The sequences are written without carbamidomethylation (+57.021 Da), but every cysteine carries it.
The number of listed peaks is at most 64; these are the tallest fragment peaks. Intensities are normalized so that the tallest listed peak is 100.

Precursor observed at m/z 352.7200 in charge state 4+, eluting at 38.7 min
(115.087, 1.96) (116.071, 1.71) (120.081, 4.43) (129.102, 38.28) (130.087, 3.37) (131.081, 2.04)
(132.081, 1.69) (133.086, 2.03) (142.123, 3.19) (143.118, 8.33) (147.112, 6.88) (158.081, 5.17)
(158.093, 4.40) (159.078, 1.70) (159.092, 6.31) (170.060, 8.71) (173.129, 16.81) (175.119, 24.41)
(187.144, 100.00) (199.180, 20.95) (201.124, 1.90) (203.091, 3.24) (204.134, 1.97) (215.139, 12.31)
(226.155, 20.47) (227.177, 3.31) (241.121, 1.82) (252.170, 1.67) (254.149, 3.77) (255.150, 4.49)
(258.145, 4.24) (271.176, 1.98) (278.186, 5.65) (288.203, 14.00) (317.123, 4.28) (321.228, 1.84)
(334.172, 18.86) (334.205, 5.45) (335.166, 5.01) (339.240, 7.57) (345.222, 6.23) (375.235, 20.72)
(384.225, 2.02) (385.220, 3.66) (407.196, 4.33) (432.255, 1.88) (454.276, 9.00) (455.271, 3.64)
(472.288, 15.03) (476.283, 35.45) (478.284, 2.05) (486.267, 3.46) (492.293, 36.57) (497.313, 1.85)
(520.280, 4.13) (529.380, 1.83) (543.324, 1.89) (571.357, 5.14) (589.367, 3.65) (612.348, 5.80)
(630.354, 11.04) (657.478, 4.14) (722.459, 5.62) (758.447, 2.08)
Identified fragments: 175.119 [y1]; 288.203 [y2]; 375.235 [y3]; 472.288 [y4]; 543.324 [y5]; 630.354 [y6]; 758.447 [y7]; 215.139 [b2]; 158.093 [y1-NH3]; 271.176 [y2-NH3]; 454.276 [y4-H2O]; 612.348 [y6-H2O]; 476.283 [y9-NH3^2]; 187.144 [a2]; 131.081 [int. SA-CO]; 159.078 [int. SA]; 173.129 [int. SI-CO]; 201.124 [int. SI]; 226.155 [int. PK]; 339.240 [int. LPK]; 384.225 [int. PKSA]
Best hit: TLPKLPKSAPSIR - 0.90
Precursor error: -7.1 ppm
Protein: NHL repeat-containing protein 2 (NHLRC2, Q8NBF2)
Position in protein: 590-602
Protein's organism: Homo sapiens
Neutral mass: 1406.851 Da

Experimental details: The specimen is from Homo sapiens. Proteins were digested with trypsin. MS/MS fragmentation: HCD.